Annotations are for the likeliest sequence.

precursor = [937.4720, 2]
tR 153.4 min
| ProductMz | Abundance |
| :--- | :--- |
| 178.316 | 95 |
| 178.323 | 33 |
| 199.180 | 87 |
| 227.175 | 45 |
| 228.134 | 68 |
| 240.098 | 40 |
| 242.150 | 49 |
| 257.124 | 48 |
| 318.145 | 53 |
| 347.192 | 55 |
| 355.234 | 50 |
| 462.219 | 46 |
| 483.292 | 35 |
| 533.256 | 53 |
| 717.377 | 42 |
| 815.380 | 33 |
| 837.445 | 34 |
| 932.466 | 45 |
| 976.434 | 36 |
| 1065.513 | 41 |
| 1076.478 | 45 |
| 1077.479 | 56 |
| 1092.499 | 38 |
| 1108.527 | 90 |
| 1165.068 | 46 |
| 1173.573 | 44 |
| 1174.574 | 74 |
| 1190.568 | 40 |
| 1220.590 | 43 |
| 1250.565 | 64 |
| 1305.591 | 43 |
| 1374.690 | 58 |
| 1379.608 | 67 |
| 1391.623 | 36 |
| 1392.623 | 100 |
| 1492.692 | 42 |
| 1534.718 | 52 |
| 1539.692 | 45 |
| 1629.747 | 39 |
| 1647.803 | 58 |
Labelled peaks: 228.134 = b2, 815.380 = y14-NH3++, 1173.573 = y10, 1629.747 = y14-NH3
Best match: VQLC[Carbamidomethyl]SIEQAVDDVLER, 60%

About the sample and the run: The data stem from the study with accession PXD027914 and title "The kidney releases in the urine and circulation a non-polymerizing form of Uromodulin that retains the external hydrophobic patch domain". Recorded for this sample: organism: Homo sapiens; method: Orbitrap Fusion Lumos, trypsin digest, EThcD. Enzymatic digestion was performed using trypsin. Fragmentation = HCD.